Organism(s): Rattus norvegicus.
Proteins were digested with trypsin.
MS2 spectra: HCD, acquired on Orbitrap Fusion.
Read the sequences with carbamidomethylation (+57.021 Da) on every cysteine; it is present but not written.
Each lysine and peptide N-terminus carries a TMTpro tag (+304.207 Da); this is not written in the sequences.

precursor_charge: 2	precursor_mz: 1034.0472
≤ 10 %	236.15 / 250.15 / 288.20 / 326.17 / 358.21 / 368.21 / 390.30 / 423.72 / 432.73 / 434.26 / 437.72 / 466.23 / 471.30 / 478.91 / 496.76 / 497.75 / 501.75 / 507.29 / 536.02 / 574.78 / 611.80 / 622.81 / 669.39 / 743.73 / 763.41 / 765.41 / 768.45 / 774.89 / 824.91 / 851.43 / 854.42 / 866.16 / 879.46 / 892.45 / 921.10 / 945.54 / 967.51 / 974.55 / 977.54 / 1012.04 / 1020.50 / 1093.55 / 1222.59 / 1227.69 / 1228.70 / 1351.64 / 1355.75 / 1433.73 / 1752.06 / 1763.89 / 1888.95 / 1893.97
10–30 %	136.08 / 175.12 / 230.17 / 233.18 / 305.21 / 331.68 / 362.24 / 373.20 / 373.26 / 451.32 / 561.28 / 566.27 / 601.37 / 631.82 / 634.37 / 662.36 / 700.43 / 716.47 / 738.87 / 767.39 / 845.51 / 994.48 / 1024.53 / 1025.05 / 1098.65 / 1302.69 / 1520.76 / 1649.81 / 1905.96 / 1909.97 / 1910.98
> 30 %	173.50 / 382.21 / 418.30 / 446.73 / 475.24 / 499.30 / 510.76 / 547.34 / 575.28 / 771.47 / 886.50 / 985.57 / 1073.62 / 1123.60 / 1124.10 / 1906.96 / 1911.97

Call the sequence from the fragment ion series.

Precursor neutral mass is 2066.080 Da (m/z 1034.0472, charge state 2+).

y ladder (C-terminus first), start = water + proton (19.018):
y1 175.12: +156.10 = R
y2 288.20: +113.08 = L/I
y? 716.47: +428.27 = an unassigned stretch
y? 845.51: +129.04 = E
y? 974.55: +129.04 = E
y? 1073.62: +99.07 = V
y? 1302.69: +229.07 = a gap consistent with D + N
y? 1433.73: +131.04 = M
y? 1520.76: +87.03 = S
y? 1649.81: +129.05 = E
Taking the last y ion from MH+ leaves 417.28 = L/I with the terminal +304.21

b-ion ladder, read starting at the N-terminus, from a single proton (1.007):
b1 418.30: +417.29 = L/I with the terminal +304.21
b2 547.34: +129.04 = E
b3 634.37: +87.03 = S
b4 765.41: +131.04 = M
b5 879.46: +114.05 = N
b6 994.48: +115.02 = D
b7 1093.55: +99.07 = V
b8 1222.59: +129.04 = E
b9 1351.64: +129.05 = E

That gives LESMNDVEE(428.27 Da)LR; these steps do not settle the rest. Mass does not tell L from I, so L stands for either.

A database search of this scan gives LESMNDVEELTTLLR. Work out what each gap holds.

Gap 428.27 -> LTTL (428.263)
Its calculated mass is 2066.089 Da, and the precursor gives 2066.080.

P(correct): 99%
Peak assignments: 175.12 y1, 288.20 y2, 305.21 cleaved tag, 390.30 a1, 418.30 b1, 547.34 b2, 634.37 b3, 716.47 y6, 765.41 b4, 845.51 y7, 879.46 b5, 974.55 y8, 994.48 b6, 1025.05 precursor-H2O++, 1073.62 y9, 1093.55 b7, 1222.59 b8, 1302.69 y11, 1351.64 b9, 1433.73 y12, 1520.76 y13, 1649.81 y14